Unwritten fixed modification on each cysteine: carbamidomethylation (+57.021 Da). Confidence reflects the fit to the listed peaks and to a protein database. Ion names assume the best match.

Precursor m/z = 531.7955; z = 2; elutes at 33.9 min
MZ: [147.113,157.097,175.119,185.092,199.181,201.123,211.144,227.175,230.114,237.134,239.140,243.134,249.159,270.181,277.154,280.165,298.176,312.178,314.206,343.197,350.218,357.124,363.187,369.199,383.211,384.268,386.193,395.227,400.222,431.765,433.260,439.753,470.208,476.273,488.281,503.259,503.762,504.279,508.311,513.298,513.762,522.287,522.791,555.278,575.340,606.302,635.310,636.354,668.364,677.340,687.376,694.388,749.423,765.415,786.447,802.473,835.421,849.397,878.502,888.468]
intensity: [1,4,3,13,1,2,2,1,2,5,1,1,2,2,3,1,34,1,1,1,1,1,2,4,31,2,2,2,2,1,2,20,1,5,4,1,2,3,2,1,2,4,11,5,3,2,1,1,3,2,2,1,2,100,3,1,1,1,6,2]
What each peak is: 175.119 y1 +R | 312.178 y2 +H | 369.199 y3 +G | 555.278 y4 +W | 668.364 y5 +L | 765.415 y6 +P | 383.211 y6 2+ | 878.502 y7 +I | 439.753 y7 2+ | 488.281 y8 2+ +P | 185.092 b2 +SP | 298.176 b3 +I | 395.227 b4 +P | 508.311 b5 +L | 694.388 b6 +W | 888.468 b8 +GH | 280.165 b3-H2O | 157.097 a2 | 270.181 a3 | 522.791 precursor-H2O 2+ | 211.144 internal-PI
Candidates, best first: {"SPIPLWGHR": "secure"}
Molecular formula: C50H75N15O11; Theoretical neutral mass: 1061.5770 Da; Mass error: -0.6 ppm; Backbone bonds with an ion: 8 of 8; Neutral mass: 1061.576 Da

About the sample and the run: Fragmentation: HCD. Source: synthetic peptides.